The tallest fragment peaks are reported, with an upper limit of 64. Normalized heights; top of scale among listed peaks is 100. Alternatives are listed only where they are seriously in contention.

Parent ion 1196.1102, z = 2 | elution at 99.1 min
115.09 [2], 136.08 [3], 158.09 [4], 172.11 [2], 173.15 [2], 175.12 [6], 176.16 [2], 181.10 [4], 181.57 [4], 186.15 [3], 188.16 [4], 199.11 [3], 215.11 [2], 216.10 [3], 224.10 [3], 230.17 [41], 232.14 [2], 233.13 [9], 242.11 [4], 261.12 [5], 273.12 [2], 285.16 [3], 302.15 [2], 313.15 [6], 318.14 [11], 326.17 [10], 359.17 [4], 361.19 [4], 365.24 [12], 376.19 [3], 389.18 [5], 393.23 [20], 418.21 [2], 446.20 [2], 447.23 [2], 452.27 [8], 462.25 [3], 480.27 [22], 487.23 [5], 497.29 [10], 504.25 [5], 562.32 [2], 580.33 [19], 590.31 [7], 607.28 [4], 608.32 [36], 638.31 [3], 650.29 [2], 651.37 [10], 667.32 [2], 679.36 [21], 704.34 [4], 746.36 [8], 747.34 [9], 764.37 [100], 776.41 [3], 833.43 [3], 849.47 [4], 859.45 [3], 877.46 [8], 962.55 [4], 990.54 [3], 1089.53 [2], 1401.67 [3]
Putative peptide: [+229.1629]-YSQAPTLPSGAPLDPYGAGSGR
Conf.: very strong, 99%
Mods: a TMT 6/10/11-plex tag on the N-terminus; Chemical formula: C103[13C]4H164N27[15N]O34; Precursor mass error: -0.5 ppm; Matched intensity: 90%; From protein: Liprin-alpha-3 (Ppfia3, P60469); Position in protein: 518-539; Precursor neutral mass: 2390.206 Da; Stretches of unproven order: P8-A11, P12-D14, G19-S20
Assigned peaks: immonium Y = 136.08, y1-NH3 = 158.09, y1 = 175.12, internal PT-H2O = 181.10, internal PT = 199.11, y2-NH3 = 215.11, internal SQ = 216.10, internal PSG-H2O = 224.10, intact tag = 230.17, y2 = 232.14, internal PY-CO = 233.13, internal PSG = 242.11, internal PY = 261.12, internal GAGS = 273.12, y3-NH3 = 302.15, internal PSGA = 313.15, internal PYG = 318.14, internal PLD = 326.17, y4-NH3 = 359.17, a1 = 365.24, y4 = 376.19, internal PYGA = 389.18, b1 = 393.23, internal PYGAG = 446.20, y5 = 447.23, a2 = 452.27, b2-H2O = 462.25, b2 = 480.27, y6-NH3 = 487.23, y6 = 504.25, a3 = 580.33, b3-H2O = 590.31, b3 = 608.32, y7-NH3 = 650.29, a4 = 651.37, y7 = 667.32, b4 = 679.36, y8-H2O = 746.36, y8-NH3 = 747.34, y8 = 764.37, b5 = 776.41, a6 = 849.47, b6-H2O = 859.45, b6 = 877.46, a7 = 962.55, b7 = 990.54, y11 = 1089.53, y15 = 1401.67

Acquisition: The sample material stems from Mus musculus. Conditions of this sample: strain: C57BL/6J background; material: hippocampus; time: postnatal day 20; extract: total proteome (phospho-enrichment flow-through), high-pH reversed-phase fraction; tmt mix: 5 control and 5 Ndr1/2 double knockout hippocampi; fraction: high-pH fraction 4. The protease used was trypsin. Instrument: Orbitrap Eclipse (fragmentation by HCD).